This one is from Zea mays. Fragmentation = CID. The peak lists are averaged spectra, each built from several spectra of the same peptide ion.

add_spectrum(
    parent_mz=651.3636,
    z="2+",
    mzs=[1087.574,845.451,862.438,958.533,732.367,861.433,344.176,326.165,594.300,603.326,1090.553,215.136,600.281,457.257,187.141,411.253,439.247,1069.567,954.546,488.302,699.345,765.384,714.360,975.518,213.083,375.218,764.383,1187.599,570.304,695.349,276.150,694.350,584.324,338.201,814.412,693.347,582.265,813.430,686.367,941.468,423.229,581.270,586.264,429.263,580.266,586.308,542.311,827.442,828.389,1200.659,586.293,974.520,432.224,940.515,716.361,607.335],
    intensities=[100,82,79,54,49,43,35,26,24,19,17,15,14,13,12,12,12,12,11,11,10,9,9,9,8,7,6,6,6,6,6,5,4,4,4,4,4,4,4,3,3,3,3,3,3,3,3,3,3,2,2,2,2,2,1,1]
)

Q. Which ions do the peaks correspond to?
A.
* 1087.574 = y9
* 845.451 = y7
* 958.533 = y8
* 732.367 = y6
* 344.176 = b3
* 326.165 = b3-H2O
* 603.326 = y5
* 215.136 = b2
* 457.257 = b4
* 187.141 = a2
* 439.247 = b4-H2O
* 1069.567 = y9-H2O
* 488.302 = y4
* 714.360 = y6-H2O
* 375.218 = y3
* 276.150 = y2
* 814.412 = b7
* 423.229 = y7++
* 429.263 = a4
* 827.442 = y7-H2O
* 1200.659 = y10
* 940.515 = y8-H2O

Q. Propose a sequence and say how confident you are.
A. TIEILEDLVEK (firm)

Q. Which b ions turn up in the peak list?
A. b2, b3, b4 and b7.

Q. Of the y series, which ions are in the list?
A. y2, y3, y4, y5, y6, y7, y8, y9 and y10.